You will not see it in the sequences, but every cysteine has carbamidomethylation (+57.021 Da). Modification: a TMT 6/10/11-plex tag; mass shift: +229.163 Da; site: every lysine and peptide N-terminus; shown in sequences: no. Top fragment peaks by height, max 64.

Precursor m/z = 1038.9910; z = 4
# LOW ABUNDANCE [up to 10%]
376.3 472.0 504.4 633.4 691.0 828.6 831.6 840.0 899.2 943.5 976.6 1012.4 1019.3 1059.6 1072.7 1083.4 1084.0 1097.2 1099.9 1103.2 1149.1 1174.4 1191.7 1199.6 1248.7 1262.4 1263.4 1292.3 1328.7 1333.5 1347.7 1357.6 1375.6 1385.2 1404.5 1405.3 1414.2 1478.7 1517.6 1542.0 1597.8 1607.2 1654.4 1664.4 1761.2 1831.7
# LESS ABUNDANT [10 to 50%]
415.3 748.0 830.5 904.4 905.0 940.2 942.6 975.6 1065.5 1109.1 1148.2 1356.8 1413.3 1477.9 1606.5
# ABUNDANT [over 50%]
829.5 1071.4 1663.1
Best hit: NGFPHPEPDCNPSEAASEESNSEIEQEIPVEQK
Reliability: very strong, 99%
Mods: only the fixed ones; Monoisotopic mass: 4151.9272 Da; Error: +1.9 ppm; Bond coverage: 21 of 32; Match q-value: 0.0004; Protein match: Nucleolar RNA helicase 2 (DDX21, Q9NR30); Position in protein: 152-184; Taxon: Homo sapiens; Order not shown by the fragments: N1-C10, P12-S13, P29-V30
Assignments: y1+ at 376.3 | y5++ at 415.3 | y6++ at 472.0 | y2+ at 504.4 | y3+ at 633.4 | b10++ at 691.0 | b11++ at 748.0 | y5+ at 829.5 | y5+ isotope at 830.5 | b13++ at 840.0 | b14++ at 904.4 | b15++ at 940.2 | y6+ at 942.6 | y6+ isotope at 943.5 | b16++ at 975.6 | b17++ at 1019.3 | y7+ at 1071.4 | b18++ at 1083.4 | b19++ at 1148.2 | b20++ at 1191.7 | y8+ at 1199.6 | b21++ at 1248.7 | b22++ at 1292.3 | y9+ at 1328.7 | b23-H2O++ at 1347.7 | b23++ at 1356.8 | b24++ at 1413.3 | b25++ at 1477.9 | b26++ at 1542.0 | b27++ at 1606.5 | b28++ at 1663.1

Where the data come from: Source species: Homo sapiens. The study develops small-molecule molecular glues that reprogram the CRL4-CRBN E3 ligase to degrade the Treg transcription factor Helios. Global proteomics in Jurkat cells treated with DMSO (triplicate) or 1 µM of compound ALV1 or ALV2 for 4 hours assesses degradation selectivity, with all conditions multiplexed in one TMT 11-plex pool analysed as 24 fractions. Recorded for this sample: run type: fraction series; strain: Jurkat; material: cells; health: T-cell acute lymphoblastic leukemia cell line; time: 4 hours; tmt channels: vehicle (DMSO) x3, ALV1 1 µM, ALV2 1 µM; fraction: 2. Digested with trypsin. The mass spectrometer used was Orbitrap Fusion Lumos, with CID as the fragmentation method. MS2 resolution: low (0.5 m/z tolerance).